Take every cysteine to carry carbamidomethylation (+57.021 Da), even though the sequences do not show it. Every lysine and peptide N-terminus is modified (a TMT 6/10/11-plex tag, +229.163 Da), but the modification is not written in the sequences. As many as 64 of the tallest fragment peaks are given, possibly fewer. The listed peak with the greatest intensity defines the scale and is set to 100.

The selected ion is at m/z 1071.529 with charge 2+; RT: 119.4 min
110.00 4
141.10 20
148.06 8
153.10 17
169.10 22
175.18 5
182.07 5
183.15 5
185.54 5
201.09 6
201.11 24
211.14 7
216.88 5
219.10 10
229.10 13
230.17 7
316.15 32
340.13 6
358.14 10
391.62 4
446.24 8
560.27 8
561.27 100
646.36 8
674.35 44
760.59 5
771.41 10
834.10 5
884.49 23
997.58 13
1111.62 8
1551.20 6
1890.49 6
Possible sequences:
1) DTDIPLLNTQEPMEPAE (prob. 0.99)
Modified residues: only the fixed ones; Monoisotopic mass: 2141.0401 Da; Matched intensity: 84%; Cleavages seen: 10 of 16; Protein match: CUB domain-containing protein 1 (CDCP1, Q9H5V8); Residues: 820-836; Protein's organism: Homo sapiens; Observed mass: 2141.043 Da; Order not shown by the fragments: D1-T2, T9-E14
Annotated peaks: b3+ = 561.27 | b4+ = 674.35 | y3+ = 316.15 | internal-PM-CO = 201.11 | b6+ = 884.49 | internal-PA = 169.10 | internal-PA-CO = 141.10 | b7+ = 997.58 | internal-PM = 229.10 | y2+ = 219.10 | internal-EPM = 358.14 | b5+ = 771.41 | y1+ = 148.06 | a4+ = 646.36 | b2+ = 446.24 | b8+ = 1111.62 | tag ion = 230.17 | internal-IP = 211.14 | internal-EPM-H2O = 340.13 | y2-H2O+ = 201.09 | internal-IP-CO = 183.15

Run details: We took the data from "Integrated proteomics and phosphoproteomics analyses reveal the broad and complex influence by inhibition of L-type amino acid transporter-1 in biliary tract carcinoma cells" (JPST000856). Sample from Homo sapiens. Cells treated with JPH203 for 1 day; proteins digested, TMT-labelled, phosphopeptides enriched by immobilized metal affinity chromatography (IMAC) or whole proteome analysed; fractionated; LC-MS/MS on Q Exactive with MS2-based TMT quantitation. Digested with trypsin. Instrument for these spectra: Q Exactive.